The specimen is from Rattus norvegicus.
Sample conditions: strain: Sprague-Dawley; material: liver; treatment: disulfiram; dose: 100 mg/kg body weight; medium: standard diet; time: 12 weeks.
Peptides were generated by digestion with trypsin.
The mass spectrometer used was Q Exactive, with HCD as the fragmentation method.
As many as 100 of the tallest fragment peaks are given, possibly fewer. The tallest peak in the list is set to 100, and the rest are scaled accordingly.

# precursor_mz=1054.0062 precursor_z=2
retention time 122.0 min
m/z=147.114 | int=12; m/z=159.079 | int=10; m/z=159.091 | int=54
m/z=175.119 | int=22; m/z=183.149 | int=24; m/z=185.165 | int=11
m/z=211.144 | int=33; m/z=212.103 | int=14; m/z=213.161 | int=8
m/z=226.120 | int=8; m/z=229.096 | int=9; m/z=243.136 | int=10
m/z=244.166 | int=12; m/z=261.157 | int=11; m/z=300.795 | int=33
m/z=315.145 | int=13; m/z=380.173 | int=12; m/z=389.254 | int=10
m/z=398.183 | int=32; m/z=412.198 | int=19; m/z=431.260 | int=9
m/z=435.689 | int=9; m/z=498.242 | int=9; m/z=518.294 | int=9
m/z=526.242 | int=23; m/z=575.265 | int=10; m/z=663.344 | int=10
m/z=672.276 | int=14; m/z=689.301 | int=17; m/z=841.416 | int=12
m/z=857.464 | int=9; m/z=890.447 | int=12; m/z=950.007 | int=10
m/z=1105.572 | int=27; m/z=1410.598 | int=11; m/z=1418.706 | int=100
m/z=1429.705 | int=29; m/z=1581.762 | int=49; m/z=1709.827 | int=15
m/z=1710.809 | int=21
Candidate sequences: {"NPWQYPTDSKWWETLR": "very high"}
Chemical formula: C99H135N25O27
Calculated monoisotopic mass: 2105.9959 Da
Explained intensity: 61%
Backbone bonds with an ion: 9 of 15
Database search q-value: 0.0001
Measured neutral mass: 2105.998 Da
Annotated peaks: 159.09 is immonium W, 175.12 is y1, 212.10 is b2, 315.15 is internal WQ, 380.17 is b3-H2O, 389.25 is y3, 398.18 is b3, 412.20 is internal PWQ, 498.24 is a4, 518.29 is y4, 526.24 is b4, 575.27 is internal PWQY, 672.28 is b5-NH3, 689.30 is b5, 890.45 is y6, 1105.57 is y8, 1418.71 is y11, 1581.76 is y12, 1709.83 is y13